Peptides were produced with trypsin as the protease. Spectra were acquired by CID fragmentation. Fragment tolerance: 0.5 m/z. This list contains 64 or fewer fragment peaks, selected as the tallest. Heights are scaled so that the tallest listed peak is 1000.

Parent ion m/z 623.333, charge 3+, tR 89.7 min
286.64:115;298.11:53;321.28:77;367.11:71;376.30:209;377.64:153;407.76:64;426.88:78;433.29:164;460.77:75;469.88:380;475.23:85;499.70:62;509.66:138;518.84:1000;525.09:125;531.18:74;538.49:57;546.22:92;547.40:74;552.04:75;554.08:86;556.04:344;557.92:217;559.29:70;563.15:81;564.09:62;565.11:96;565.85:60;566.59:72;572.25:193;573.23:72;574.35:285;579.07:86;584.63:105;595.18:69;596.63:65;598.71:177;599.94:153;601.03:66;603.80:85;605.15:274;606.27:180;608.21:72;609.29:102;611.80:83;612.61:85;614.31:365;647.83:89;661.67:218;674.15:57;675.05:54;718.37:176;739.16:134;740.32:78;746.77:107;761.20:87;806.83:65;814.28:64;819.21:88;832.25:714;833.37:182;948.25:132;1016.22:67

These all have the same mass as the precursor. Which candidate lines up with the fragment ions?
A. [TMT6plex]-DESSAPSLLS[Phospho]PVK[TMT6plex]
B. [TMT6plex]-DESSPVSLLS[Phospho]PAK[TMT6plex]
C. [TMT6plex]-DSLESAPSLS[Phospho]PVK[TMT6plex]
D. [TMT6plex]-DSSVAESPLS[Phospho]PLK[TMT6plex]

C fits best. Counting the matched b and y ions gives 8 for A, 2 for B, 13 for C and 5 for D.

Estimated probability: 0.95
Peaks accounted for: 376.30 y1+ | 475.23 y2+ | 572.25 y3+ | 286.64 y3++ | 739.16 y4+ | 518.84 y7++ | 554.08 y8++ | 674.15 b4+ | 761.20 b5+ | 832.25 b6+ | 1016.22 b8+ | 565.11 b9++ | 746.77 b12++ | 321.28 y4-H3PO4++ | 814.28 b6-H2O+ | 407.76 b6-H2O++ | 499.70 b8-H2O++ | 556.04 b9-H2O++ | 469.88 y7-H3PO4++ or y6++ | 573.23 y3+ iso1 | 740.32 y4+ iso1 | 833.37 b6+ iso1